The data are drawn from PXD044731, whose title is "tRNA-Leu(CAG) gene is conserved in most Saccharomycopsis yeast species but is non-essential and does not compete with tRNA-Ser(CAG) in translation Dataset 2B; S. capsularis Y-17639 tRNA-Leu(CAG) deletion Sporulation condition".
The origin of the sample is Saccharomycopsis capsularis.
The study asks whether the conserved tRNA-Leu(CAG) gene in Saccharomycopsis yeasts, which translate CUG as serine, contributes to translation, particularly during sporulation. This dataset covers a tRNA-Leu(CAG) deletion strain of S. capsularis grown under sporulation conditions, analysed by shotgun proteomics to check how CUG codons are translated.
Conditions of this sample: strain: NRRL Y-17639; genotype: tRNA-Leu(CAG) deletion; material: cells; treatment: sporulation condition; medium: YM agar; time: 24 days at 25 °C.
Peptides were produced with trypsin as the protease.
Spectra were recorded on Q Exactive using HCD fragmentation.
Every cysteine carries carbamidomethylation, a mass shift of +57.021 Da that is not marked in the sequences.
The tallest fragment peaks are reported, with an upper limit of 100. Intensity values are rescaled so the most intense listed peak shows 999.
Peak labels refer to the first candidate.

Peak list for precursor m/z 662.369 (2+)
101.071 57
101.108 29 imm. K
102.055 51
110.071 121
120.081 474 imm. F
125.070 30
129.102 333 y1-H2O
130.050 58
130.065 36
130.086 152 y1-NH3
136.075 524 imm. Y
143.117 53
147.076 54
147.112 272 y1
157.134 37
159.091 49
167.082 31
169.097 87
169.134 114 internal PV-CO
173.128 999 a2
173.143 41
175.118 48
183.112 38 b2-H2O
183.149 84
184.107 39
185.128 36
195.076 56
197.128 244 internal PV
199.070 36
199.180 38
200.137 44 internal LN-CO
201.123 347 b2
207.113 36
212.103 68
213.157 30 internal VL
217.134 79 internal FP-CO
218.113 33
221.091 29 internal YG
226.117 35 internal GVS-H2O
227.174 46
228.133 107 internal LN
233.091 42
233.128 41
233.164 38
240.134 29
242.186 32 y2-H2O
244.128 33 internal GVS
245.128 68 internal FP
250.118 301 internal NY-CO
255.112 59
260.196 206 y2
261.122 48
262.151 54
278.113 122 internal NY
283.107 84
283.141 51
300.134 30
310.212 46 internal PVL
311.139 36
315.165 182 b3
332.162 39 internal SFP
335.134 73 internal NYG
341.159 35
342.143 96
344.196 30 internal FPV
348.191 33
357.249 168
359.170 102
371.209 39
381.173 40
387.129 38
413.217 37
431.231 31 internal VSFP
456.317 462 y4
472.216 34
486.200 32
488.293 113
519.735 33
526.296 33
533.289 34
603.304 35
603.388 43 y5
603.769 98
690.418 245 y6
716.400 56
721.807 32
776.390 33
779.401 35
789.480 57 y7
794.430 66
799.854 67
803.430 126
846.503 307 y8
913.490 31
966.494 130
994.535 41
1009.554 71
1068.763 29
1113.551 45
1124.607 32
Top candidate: SLNYGVSFPVLK (confident)
Modifications: none; Molecular formula: C63H98N14O17; Theoretical neutral mass: 1322.7234 Da; Bonds covered: 9 of 11; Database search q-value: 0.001; Protein: Glutathione peroxidase (DASC09_047550, A0AAV5QT62); Position in protein: 86-97